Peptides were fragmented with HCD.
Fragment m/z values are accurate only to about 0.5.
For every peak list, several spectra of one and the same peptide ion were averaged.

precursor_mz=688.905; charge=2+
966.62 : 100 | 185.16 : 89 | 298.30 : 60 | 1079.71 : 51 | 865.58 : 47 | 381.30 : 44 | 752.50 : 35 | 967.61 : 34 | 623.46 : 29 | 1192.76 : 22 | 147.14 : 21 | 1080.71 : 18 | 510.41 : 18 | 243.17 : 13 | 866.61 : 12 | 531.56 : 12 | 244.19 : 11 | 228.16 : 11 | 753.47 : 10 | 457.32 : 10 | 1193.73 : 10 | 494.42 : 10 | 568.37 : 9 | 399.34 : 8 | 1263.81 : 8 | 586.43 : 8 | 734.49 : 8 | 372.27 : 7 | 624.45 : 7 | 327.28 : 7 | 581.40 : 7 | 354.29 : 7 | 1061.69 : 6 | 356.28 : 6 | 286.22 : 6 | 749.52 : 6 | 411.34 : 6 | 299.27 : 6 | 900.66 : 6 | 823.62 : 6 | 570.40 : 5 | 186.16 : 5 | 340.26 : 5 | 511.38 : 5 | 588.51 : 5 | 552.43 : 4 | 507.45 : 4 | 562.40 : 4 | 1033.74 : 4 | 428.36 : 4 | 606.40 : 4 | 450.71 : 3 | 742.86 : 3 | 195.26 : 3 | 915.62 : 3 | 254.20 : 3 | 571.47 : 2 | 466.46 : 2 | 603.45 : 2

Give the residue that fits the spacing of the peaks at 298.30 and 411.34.
Gap 113.04: leucine or isoleucine (L/I), residue mass 113.08.

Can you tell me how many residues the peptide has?
It has 12 residues.

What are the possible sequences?
LALLTLELEYAK
Confidence in the match: 99%
Also possible: none found

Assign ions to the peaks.
y(8): 966.62
b(2): 185.16
b(3): 298.30
y(9): 1079.71
y(7): 865.58
y(3): 381.30
y(6): 752.50
y(8) iso1: 967.61
y(5): 623.46
y(10): 1192.76
y(1): 147.14
y(9) iso1: 1080.71
y(4): 510.41
y(7) iso1: 866.61
y(9)-H2O 2+: 531.56
y(6) iso1: 753.47
y(10) iso1: 1193.73
b(5)-H2O: 494.42
y(11): 1263.81
y(6)-H2O: 734.49
y(5) iso1: 624.45
y(9)-H2O: 1061.69
b(4): 411.34
y(4) iso1: 511.38
y(5)-NH3: 606.40

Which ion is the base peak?
That peak, m/z 966.62, is y(8): the last 8 residues (TLELEYAK), charge 1+.